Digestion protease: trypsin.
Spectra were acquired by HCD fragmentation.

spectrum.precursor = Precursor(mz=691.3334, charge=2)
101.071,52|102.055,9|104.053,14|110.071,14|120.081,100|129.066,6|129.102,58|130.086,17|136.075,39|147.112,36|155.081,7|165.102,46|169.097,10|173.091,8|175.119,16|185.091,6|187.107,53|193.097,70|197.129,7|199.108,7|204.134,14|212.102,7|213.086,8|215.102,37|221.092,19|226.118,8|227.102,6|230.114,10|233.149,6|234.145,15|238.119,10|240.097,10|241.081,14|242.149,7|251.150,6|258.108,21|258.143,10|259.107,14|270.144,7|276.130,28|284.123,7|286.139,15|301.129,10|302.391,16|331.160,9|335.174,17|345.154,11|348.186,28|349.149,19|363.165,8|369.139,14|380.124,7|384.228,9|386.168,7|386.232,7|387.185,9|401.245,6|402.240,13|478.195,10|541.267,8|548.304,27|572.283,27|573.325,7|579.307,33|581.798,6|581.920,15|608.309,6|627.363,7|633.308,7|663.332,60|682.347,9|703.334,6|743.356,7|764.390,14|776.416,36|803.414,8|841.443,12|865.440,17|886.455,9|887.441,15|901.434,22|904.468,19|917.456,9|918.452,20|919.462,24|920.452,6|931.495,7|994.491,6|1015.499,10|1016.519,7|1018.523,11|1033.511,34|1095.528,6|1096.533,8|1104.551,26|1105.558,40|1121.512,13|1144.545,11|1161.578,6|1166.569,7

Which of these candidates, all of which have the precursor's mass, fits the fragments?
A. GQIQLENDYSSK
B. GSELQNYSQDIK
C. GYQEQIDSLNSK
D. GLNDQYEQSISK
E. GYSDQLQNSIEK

Candidate C.

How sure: 99%
Labelled peaks: 101.071 -> imm Q | 102.055 -> imm E | 129.102 -> y1-H2O | 130.086 -> y1-NH3 | 136.075 -> imm Y | 147.112 -> y1 | 193.097 -> a2 | 221.092 -> b2 | 234.145 -> y2 | 331.160 -> y3-NH3 | 348.186 -> y3 | 349.149 -> b3 | 386.168 -> int. QEQ | 478.195 -> b4 | 548.304 -> y5 | 572.283 -> y10-H2O²⁺ | 663.332 -> y6 | 776.416 -> y7 | 886.455 -> y8-H2O | 887.441 -> y8-NH3 | 904.468 -> y8 | 1015.499 -> y9-H2O | 1033.511 -> y9 | 1144.545 -> y10-NH3 | 1161.578 -> y10
Probably mixed in: FQSVGVQVEEEK/2 at m/z 689.85, with 276.130 -> b2 | 363.165 -> b3 | 633.308 -> y5 | 917.456 -> y8 | 1016.519 -> y9